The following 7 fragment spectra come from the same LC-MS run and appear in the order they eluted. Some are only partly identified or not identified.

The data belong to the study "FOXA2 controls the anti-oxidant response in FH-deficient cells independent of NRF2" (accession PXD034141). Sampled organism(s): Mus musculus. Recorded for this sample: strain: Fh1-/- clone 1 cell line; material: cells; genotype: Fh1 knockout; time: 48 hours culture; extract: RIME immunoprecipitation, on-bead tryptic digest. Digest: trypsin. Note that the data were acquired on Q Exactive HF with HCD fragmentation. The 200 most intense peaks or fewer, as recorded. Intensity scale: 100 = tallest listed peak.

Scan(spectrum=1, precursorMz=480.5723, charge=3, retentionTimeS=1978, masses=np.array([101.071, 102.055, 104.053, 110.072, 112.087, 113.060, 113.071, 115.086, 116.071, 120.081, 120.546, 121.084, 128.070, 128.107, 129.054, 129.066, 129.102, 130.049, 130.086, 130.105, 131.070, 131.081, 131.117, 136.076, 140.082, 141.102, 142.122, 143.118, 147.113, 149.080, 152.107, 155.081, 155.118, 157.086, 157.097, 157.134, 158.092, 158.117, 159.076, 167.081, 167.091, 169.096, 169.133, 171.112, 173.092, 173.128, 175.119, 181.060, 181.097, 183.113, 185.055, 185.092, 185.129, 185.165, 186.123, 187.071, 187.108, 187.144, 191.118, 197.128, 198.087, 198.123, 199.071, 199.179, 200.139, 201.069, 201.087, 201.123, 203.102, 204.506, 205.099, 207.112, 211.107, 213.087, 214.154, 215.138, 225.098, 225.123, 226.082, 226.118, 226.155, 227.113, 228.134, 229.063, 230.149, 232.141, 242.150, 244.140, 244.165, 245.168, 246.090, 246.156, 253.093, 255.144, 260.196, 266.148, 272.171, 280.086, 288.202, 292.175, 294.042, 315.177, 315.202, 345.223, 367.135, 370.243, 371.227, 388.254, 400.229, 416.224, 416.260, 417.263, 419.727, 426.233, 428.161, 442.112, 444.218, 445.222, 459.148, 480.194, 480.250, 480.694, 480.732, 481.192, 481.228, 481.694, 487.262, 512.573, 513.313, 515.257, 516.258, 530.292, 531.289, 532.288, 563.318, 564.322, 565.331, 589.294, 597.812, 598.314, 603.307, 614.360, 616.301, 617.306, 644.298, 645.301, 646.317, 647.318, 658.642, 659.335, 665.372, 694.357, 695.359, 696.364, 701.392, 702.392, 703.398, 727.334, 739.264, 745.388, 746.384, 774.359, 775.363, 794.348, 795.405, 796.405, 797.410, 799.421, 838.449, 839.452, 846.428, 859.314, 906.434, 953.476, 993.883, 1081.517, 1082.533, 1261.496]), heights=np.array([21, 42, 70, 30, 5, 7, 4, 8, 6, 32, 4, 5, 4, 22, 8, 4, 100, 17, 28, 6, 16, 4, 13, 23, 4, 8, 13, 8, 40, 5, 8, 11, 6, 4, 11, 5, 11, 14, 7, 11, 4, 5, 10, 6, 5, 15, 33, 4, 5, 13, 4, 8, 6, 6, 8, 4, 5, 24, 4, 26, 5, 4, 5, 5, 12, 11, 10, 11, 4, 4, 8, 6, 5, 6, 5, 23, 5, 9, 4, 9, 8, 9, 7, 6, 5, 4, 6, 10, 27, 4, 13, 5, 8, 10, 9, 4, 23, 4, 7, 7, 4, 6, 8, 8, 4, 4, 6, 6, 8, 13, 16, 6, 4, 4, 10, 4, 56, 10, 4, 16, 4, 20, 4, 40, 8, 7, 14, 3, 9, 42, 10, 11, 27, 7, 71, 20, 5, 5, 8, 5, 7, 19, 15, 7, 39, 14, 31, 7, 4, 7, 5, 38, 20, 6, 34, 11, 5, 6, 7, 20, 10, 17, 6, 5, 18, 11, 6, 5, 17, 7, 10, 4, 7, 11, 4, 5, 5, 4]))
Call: MNLQDHSTLQPR (very strong)
Precursor error: -2.5 ppm
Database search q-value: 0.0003
Peak labels:
101.071	immonium Q
104.053	immonium M
110.072	immonium H
112.087	immonium R-NH3
158.092	y1-NH3
175.119	y1
229.063	b2-NH3
246.090	b2
255.144	y2-NH3
272.171	y2
400.229	y3
419.727	y7(2+)
513.313	y4
589.294	y10-NH3(2+)
597.812	y10(2+)
598.314	y10(2+) isotope
614.360	y5
646.317	y11-NH3(2+)
701.392	y6
702.392	y6 isotope
703.398	y6 2nd isotope
838.449	y7
839.452	y7 isotope
953.476	y8

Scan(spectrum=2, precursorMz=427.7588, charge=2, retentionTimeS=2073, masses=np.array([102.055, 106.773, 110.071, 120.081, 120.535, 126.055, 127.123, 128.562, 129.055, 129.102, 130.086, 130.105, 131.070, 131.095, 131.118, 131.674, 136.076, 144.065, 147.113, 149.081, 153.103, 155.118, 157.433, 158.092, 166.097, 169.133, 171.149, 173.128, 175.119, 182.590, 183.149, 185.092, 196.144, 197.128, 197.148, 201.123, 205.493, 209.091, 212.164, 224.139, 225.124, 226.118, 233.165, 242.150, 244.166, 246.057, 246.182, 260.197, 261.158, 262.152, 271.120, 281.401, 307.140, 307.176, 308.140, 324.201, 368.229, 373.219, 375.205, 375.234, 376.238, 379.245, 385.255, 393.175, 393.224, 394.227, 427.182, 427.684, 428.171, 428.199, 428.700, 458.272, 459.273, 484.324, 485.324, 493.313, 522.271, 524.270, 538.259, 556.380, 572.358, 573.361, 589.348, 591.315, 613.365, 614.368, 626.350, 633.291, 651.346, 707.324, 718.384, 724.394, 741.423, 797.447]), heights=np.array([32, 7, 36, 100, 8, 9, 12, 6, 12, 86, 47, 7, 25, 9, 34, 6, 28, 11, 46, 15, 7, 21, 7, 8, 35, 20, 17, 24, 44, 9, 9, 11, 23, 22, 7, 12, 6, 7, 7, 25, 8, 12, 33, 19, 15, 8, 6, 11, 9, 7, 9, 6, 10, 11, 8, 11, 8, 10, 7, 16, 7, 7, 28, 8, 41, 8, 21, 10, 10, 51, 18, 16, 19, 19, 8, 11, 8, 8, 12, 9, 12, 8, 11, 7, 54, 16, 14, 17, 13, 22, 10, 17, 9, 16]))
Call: LQEVPLR (very strong)
Precursor error: +1.0 ppm
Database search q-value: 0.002
Peak labels:
102.055	immonium E
158.092	y1-NH3
175.119	y1
224.139	b2-H2O
225.124	b2-NH3
242.150	b2
368.229	y3-NH3
385.255	y3
484.324	y4
485.324	y4 isotope
613.365	y5
614.368	y5 isotope
724.394	y6-NH3
741.423	y6

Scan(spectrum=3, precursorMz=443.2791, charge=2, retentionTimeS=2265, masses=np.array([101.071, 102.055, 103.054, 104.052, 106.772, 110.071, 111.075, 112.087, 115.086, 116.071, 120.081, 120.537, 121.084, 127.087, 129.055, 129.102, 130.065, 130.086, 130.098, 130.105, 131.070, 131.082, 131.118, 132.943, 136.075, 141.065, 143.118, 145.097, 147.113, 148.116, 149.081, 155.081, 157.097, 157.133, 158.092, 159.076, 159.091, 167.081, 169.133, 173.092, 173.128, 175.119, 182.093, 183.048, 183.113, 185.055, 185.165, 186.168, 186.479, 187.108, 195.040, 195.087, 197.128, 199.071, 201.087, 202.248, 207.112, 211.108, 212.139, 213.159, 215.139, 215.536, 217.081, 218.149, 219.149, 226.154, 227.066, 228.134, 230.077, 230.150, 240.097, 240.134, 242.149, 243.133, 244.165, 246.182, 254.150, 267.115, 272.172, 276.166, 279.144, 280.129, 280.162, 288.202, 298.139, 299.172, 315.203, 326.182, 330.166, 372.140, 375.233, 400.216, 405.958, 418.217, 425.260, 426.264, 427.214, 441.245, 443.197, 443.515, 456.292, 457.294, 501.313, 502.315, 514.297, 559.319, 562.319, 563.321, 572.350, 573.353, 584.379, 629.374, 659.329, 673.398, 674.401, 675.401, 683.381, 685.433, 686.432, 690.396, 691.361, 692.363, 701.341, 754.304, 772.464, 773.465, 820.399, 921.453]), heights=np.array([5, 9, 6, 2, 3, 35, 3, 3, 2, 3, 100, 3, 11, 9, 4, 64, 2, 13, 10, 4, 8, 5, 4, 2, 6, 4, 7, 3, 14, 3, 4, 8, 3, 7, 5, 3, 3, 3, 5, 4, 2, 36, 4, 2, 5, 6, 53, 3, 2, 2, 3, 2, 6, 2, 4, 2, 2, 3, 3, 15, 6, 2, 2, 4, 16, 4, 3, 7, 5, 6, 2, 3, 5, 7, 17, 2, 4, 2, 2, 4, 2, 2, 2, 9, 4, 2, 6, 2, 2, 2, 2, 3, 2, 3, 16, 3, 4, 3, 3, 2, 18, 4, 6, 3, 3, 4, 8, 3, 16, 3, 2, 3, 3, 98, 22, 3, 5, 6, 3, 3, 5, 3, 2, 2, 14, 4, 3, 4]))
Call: IVTALNVR (strong)
Precursor error: -0.8 ppm
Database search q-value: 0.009
Peak labels:
112.087	immonium R-NH3
158.092	y1-NH3
175.119	y1
185.165	a2
186.168	a2 isotope
213.159	b2
299.172	internal ALN
400.216	internal TALN
501.313	y4
502.315	y4 isotope
572.350	y5
573.353	y5 isotope
673.398	y6
674.401	y6 isotope
675.401	y6 2nd isotope
772.464	y7
773.465	y7 isotope

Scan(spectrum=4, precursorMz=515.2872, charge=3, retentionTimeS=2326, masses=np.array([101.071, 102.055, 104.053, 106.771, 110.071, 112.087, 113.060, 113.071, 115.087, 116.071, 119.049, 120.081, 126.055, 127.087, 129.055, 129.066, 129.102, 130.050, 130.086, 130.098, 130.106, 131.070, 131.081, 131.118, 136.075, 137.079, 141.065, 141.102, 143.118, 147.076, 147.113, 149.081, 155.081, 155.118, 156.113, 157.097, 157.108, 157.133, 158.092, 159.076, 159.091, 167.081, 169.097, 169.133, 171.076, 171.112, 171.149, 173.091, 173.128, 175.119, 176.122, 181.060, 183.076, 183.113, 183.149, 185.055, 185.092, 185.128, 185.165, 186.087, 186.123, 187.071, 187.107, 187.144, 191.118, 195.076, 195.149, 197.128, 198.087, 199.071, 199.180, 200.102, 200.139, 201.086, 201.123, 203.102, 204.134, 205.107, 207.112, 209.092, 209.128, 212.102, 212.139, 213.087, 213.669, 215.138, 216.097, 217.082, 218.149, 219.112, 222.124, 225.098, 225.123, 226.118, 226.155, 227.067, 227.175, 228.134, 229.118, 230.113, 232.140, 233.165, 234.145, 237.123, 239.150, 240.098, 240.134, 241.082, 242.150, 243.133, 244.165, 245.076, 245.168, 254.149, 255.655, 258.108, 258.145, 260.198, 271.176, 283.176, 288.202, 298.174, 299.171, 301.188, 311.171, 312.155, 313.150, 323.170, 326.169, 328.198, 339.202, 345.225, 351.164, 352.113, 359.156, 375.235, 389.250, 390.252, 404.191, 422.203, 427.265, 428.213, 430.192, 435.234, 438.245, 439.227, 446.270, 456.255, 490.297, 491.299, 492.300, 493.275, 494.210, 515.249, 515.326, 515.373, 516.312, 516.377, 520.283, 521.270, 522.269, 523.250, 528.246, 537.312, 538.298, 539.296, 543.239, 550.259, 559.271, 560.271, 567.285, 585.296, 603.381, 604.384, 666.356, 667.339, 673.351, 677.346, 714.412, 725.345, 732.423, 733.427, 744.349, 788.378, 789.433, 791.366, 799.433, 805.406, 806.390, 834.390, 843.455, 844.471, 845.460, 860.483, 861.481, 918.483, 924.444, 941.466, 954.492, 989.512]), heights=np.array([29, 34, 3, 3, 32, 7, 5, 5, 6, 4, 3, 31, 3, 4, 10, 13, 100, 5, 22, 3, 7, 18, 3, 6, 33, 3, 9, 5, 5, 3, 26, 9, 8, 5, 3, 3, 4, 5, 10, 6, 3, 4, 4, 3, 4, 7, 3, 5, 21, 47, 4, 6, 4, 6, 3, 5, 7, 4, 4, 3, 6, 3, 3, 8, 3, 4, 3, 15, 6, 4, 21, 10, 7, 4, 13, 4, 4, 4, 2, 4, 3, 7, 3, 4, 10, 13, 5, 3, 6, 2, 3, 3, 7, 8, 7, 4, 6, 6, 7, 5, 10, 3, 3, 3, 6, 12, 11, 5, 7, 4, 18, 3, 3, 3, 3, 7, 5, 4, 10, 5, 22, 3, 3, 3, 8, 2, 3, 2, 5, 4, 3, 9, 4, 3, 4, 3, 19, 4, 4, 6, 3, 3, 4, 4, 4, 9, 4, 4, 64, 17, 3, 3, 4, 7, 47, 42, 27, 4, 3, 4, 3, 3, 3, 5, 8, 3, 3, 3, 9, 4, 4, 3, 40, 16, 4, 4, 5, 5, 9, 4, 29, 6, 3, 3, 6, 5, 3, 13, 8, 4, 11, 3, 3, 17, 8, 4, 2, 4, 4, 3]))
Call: QKAQVEQELTTLR (very strong)
Precursor error: +2.1 ppm
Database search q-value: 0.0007
Peak labels:
101.071	a1
102.055	immonium E
112.087	immonium R-NH3
120.081	b2-H2O(2+)
157.108	y1-H2O
158.092	y1-NH3
175.119	y1
176.122	y1 isotope
186.123	y3-H2O(2+)
239.150	b2-H2O
240.134	b2-NH3
271.176	y2-NH3
288.202	y2
299.171	internal AQV
311.171	b3-NH3
328.198	b3
389.250	y3
390.252	y3 isotope
427.265	internal KAQV
428.213	internal AQVE
438.245	b4-H2O
439.227	b4-NH3
456.255	b4
490.297	y4
491.299	y4 isotope
492.300	y4 2nd isotope
537.312	b5-H2O
538.298	b5-NH3
539.296	b5-NH3 isotope
603.381	y5
604.384	y5 isotope
666.356	b6-H2O
667.339	b6-NH3
714.412	y6-H2O
732.423	y6
733.427	y6 isotope
843.455	y7-NH3
860.483	y7
861.481	y7 isotope
924.444	b8-NH3
941.466	b8

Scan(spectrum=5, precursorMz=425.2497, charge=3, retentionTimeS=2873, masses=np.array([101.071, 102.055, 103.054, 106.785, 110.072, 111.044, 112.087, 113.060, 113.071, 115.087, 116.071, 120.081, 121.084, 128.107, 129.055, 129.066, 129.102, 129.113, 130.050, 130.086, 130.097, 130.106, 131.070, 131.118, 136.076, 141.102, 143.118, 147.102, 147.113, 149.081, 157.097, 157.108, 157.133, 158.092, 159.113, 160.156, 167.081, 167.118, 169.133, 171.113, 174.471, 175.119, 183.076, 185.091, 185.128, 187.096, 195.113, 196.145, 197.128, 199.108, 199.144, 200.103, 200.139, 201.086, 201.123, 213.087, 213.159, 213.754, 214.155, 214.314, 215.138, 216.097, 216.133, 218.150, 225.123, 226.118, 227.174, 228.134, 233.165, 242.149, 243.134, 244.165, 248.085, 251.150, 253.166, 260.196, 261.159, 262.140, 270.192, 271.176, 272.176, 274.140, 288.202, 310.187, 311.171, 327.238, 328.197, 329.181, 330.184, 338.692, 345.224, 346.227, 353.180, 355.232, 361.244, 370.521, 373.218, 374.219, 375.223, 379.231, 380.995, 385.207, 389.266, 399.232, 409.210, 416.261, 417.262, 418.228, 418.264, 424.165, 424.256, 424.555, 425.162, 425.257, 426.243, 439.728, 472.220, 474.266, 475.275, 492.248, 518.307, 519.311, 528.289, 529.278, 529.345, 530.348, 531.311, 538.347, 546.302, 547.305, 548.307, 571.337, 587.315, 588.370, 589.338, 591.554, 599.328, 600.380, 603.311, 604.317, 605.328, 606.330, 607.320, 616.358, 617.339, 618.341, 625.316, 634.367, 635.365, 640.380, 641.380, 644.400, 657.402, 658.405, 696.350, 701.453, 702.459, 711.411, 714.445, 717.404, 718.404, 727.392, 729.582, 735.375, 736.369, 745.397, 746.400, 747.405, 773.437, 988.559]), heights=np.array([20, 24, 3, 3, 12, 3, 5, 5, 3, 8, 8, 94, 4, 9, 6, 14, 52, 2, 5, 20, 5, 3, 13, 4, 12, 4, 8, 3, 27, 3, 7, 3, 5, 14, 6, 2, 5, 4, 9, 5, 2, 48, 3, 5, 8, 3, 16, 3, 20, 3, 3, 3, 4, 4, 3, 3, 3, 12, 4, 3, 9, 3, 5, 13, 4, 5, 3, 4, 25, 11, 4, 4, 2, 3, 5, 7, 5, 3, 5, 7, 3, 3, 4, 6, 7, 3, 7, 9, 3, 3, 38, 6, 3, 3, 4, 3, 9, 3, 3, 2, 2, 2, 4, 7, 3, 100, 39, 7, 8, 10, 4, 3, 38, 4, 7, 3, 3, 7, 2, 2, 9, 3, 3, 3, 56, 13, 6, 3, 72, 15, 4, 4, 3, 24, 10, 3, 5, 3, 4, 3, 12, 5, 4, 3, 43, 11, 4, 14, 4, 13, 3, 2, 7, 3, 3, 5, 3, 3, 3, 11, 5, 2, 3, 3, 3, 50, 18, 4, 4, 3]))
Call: QAIFERLQLR (weak); else QAIFRELQLR (weak)
Peak labels, assuming the first:
101.071	a1
102.055	immonium E
112.087	immonium R-NH3
120.081	immonium F
121.084	immonium F isotope
129.113	immonium R
157.108	y1-H2O
158.092	y1-NH3
175.119	y1
183.076	b2-NH3
200.103	b2
270.192	y2-H2O
271.176	y2-NH3
288.202	y2
355.232	internal LQL
399.232	y3-NH3
416.261	y3
417.262	y3 isotope
418.264	y3 2nd isotope
529.345	y4
530.348	y4 isotope
546.302	internal IFER
547.305	internal IFER isotope
548.307	internal IFER 2nd isotope
717.404	a6
718.404	a6 isotope
727.392	b6-H2O
745.397	b6
746.400	b6 isotope
747.405	b6 2nd isotope

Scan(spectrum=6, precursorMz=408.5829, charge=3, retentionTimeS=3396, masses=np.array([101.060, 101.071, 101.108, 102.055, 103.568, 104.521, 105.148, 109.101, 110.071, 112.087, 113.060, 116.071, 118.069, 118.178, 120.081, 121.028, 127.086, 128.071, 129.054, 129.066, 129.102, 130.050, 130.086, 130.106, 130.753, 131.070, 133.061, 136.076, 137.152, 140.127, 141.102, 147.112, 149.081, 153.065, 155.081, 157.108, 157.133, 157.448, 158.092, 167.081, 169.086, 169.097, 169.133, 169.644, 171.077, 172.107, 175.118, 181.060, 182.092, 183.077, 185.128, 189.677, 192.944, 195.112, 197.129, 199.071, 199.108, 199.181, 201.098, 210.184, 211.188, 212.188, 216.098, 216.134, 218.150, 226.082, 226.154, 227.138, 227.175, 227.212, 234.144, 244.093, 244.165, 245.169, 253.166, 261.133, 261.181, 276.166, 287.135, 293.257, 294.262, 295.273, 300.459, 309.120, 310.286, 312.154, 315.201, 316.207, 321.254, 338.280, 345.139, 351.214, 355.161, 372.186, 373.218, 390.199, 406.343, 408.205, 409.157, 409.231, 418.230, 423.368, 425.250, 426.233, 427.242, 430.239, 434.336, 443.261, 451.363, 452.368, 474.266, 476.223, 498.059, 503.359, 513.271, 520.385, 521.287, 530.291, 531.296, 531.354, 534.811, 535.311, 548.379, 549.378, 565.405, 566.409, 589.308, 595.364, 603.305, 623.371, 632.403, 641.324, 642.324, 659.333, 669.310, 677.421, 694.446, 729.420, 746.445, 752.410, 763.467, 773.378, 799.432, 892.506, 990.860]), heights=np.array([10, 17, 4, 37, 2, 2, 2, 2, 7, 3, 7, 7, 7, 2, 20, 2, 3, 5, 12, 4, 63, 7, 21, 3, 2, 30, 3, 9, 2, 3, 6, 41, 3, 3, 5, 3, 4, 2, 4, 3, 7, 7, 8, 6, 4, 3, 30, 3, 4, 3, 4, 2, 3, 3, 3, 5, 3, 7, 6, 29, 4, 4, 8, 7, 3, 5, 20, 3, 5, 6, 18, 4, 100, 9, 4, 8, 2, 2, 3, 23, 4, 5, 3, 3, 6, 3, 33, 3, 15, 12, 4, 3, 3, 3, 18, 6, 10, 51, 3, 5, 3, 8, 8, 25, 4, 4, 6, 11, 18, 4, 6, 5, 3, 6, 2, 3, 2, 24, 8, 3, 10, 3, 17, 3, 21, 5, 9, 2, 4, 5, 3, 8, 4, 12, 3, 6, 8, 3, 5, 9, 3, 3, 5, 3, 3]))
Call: KPAQAVKKEPK (moderate)
Peak labels:
101.071	immonium Q
101.108	a1
102.055	immonium E
129.102	y1-H2O
130.086	y1-NH3
130.106	y1-H2O isotope
147.112	y1
226.154	b2
227.138	y2-NH3
244.165	y2
245.169	y2 isotope
315.201	y5(2+)
425.250	b4

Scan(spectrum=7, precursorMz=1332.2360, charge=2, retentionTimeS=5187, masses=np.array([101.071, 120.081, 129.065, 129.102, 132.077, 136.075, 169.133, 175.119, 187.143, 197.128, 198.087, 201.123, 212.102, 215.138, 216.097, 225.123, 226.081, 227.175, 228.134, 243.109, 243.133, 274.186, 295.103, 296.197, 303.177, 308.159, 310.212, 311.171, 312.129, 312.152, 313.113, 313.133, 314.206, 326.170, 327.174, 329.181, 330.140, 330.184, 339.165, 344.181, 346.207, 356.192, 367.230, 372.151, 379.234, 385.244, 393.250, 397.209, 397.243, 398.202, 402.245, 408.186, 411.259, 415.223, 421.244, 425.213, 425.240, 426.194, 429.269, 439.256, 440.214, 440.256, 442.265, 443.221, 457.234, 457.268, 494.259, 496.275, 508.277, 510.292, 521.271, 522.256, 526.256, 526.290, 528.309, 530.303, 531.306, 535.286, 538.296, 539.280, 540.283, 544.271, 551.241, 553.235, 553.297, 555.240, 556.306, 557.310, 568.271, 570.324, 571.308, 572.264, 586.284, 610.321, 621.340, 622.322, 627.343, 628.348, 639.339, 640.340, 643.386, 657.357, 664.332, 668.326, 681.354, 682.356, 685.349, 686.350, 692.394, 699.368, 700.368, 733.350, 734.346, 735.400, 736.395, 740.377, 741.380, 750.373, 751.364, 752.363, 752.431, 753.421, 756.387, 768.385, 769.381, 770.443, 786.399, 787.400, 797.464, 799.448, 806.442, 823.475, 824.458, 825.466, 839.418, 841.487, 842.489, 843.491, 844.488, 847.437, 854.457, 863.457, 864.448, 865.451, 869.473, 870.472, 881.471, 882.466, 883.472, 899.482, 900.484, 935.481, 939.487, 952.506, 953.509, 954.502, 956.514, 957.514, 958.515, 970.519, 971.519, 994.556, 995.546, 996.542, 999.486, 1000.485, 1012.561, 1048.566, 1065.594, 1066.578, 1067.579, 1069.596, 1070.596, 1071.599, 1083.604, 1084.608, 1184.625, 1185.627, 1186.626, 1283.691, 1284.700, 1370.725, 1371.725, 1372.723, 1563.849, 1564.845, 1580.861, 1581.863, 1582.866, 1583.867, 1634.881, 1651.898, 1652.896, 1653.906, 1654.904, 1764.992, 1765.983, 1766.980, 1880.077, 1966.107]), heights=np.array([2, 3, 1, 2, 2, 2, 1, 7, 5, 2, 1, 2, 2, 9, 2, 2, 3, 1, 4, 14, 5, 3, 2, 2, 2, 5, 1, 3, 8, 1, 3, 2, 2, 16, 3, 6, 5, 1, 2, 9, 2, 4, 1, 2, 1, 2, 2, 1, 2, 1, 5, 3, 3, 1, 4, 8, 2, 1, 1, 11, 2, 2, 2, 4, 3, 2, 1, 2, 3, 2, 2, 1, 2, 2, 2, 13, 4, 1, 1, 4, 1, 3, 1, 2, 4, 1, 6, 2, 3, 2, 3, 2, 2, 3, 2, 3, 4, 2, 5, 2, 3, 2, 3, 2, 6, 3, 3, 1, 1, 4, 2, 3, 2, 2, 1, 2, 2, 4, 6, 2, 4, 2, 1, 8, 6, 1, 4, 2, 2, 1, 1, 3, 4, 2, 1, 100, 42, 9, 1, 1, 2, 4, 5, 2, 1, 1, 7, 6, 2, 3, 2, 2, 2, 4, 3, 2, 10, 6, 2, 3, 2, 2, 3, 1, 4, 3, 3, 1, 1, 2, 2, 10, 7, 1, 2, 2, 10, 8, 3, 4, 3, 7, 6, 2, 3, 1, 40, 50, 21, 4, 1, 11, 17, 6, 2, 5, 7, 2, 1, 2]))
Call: EITINQSLLAPLSVDIDPTIQQVR (very strong)
Precursor error: +1.2 ppm
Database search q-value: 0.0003
Peak labels:
101.071	immonium Q
175.119	y1
198.087	internal QS-H2O
201.123	internal SL
215.138	a2
216.097	internal QS
225.123	b2-H2O
227.175	internal LL
228.134	internal IN
243.109	internal NQ
243.133	b2
274.186	y2
296.197	internal SLL-H2O
311.171	internal TIN-H2O
312.129	internal NQS-H2O
313.133	internal NQS-H2O isotope
314.206	internal SLL
326.170	b3-H2O
327.174	b3-H2O isotope
329.181	internal TIN
330.140	internal NQS
330.184	internal TIN isotope
344.181	b3
356.192	internal INQ
385.244	internal SLLA
397.243	internal PLSV
402.245	y3
429.269	a4
439.256	b4-H2O
440.256	b4-H2O isotope
442.265	internal ITIN
443.221	internal INQS
457.268	b4
530.303	y4
531.306	y4 isotope
553.297	b5-H2O
571.308	b5
643.386	y5
681.354	b6-H2O
682.356	b6-H2O isotope
699.368	b6
700.368	b6 isotope
768.385	b7-H2O
786.399	b7
787.400	b7 isotope
823.475	y7-H2O
824.458	y7-NH3
825.466	y7-NH3 isotope
841.487	y7
842.489	y7 isotope
843.491	y7 2nd isotope
844.488	y7 3rd isotope
881.471	b8-H2O
882.466	b8-H2O isotope
883.472	b8-H2O 2nd isotope
899.482	b8
900.484	b8 isotope
939.487	y8-NH3
956.514	y8
957.514	y8 isotope
958.515	y8 2nd isotope
994.556	b9-H2O
995.546	b9-NH3
996.542	b9-NH3 isotope
1012.561	b9
1065.594	b10-H2O
1066.578	b10-NH3
1067.579	b10-NH3 isotope
1069.596	y9
1070.596	y9 isotope
1071.599	y9 2nd isotope
1083.604	b10
1084.608	b10 isotope
1184.625	y10
1185.627	y10 isotope
1186.626	y10 2nd isotope
1283.691	y11
1284.700	y11 isotope
1370.725	y12
1371.725	y12 isotope
1372.723	y12 2nd isotope
1580.861	y14
1581.863	y14 isotope
1582.866	y14 2nd isotope
1583.867	y14 3rd isotope
1634.881	y15-NH3
1651.898	y15
1652.896	y15 isotope
1653.906	y15 2nd isotope
1654.904	y15 3rd isotope
1764.992	y16
1765.983	y16 isotope
1766.980	y16 2nd isotope